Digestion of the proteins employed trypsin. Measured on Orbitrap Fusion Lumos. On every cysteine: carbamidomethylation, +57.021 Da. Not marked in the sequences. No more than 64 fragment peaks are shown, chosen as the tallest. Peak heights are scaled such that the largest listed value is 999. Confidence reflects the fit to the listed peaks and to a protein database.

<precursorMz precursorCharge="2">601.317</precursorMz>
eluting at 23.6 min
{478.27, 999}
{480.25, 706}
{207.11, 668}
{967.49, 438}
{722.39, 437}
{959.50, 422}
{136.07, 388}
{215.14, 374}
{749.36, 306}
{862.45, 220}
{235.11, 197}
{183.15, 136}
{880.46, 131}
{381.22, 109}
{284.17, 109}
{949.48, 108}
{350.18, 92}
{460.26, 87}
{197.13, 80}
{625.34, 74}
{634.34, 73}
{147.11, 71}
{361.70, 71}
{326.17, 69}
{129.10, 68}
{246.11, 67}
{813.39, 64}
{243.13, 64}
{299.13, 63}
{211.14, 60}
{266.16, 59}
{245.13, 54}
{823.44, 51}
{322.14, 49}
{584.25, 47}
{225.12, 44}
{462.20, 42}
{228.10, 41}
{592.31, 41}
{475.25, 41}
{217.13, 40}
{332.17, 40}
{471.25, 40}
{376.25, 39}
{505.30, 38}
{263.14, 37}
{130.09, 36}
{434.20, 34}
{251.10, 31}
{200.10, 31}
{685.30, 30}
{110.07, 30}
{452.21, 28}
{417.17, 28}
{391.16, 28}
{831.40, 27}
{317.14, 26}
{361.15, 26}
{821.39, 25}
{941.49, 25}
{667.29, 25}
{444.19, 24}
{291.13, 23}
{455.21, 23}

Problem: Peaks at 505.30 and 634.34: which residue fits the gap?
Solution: The step is 129.04; glutamate (E) has residue mass 129.04 and matches it.

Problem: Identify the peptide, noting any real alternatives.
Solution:
#1 ELPLDEETKK	confident

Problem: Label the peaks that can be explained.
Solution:
147.11: y1 +K
376.25: y3 +TK
505.30: y4 +E
634.34: y5 +E
749.36: y6 +D
862.45: y7 +L
959.50: y8 +P
480.25: y8^2
243.13: b2 +EL
129.10: y1-H2O
130.09: y1-NH3
941.49: y8-H2O
471.25: y8-H2O^2
225.12: b2-H2O
215.14: a2
592.31: p-H2O^2
326.17: int(PLD)
455.21: int(PLDE)
584.25: int(PLDEE)
685.30: int(PLDEET)
Looks chimeric with: AYSGTPFPPHK [z=2] - b2 235.11, y2 284.17, b3 322.14, y3 381.22, y4 478.27, y5 625.34, y6 722.39, y7 823.44, y8 880.46, y9 967.49